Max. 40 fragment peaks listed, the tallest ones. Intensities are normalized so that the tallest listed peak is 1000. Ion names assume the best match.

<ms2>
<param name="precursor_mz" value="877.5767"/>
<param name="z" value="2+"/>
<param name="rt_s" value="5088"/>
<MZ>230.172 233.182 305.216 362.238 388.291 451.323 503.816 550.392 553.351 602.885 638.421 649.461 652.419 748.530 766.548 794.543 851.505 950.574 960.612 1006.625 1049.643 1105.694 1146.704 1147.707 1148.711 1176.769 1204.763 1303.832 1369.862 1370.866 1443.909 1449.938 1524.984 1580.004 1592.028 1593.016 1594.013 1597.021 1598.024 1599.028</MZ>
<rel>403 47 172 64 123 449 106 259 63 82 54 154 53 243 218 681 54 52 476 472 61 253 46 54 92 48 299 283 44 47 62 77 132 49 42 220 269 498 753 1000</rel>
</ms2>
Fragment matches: 451.32 [y1], 550.39 [y2], 649.46 [y3], 748.53 [y4], 960.61 [y6], 362.24 [b1], 794.54 [b2], 1006.63 [b4], 503.82 [b4^2], 1105.69 [b5], 553.35 [b5^2], 1204.76 [b6], 602.89 [b6^2], 1303.83 [b7], 652.42 [b7^2], 766.55 [a2], 1176.77 [a6], 305.22 [cleaved tag]
What it could be:
1. [TMTpro]-GK[TMTpro]PDVVVK[TMTpro] (99%)
Calculated mass: 1753.1283 Da
Precursor mass error: +6.0 ppm
Taxon: Mus musculus
Measured neutral mass: 1753.139 Da

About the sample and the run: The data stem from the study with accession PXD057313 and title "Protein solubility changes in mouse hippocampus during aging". The analysed material came from Mus musculus. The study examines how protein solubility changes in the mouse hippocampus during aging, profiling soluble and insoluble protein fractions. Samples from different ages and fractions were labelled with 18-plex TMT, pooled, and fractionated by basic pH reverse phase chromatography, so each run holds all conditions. Experimental condition: run type: fraction series; material: hippocampus; fraction: 7. Digestion enzyme: trypsin. Acquired on Orbitrap Exploris 480 with HCD.